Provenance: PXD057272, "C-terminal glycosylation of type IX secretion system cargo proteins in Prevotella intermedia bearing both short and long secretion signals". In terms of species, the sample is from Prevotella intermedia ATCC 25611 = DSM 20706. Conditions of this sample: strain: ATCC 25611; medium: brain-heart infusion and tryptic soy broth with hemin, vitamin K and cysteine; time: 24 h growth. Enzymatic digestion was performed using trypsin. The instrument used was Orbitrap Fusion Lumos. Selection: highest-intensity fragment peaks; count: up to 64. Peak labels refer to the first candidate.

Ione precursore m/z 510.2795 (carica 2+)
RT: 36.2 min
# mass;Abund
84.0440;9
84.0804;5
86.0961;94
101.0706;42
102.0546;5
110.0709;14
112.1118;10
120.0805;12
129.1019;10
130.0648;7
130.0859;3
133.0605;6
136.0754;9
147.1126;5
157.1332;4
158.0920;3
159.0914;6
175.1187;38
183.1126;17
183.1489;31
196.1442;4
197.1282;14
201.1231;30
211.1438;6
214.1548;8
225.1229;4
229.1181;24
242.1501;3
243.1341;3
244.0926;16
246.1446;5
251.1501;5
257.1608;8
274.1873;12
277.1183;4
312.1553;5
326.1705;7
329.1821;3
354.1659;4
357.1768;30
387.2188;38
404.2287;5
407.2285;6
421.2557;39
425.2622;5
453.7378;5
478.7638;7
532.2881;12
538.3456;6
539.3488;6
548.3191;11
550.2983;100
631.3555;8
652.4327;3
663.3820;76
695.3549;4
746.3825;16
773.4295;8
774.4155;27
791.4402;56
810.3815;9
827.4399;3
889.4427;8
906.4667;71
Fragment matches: nothing assigned
Match: no confident match
Precursor neutral mass: 1018.544 Da